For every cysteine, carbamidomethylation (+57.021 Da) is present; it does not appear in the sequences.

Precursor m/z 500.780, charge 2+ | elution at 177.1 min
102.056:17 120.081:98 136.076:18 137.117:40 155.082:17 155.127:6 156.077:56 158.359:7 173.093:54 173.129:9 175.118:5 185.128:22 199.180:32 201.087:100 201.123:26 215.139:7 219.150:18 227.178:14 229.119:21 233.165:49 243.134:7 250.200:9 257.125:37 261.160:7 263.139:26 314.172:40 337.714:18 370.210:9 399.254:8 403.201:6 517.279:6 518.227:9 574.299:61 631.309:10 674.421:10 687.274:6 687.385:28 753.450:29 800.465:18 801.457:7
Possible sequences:
1) AELLGFLTH, 99%
Modifications: none | Monoisotopic mass: 999.5389 Da | Protein: Mini-chromosome maintenance complex-binding protein (MCMBP, Q9BTE3) | Location: 349-357 | Taxon: Homo sapiens
Matched peaks: [(156.077, "y1"), (257.125, "y2"), (370.210, "y3"), (517.279, "y4"), (574.299, "y5"), (687.385, "y6"), (800.465, "y7"), (201.087, "b2"), (314.172, "b3"), (173.093, "a2"), (199.180, "int(LL-28)"), (215.139, "int(LT)"), (227.178, "int(LL)"), (233.165, "int(FL-28)"), (243.134, "int(EL)"), (261.160, "int(FL)"), (102.056, "imm. E"), (120.081, "imm. F")]

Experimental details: Origin (species): Homo sapiens. Fragmentation by HCD.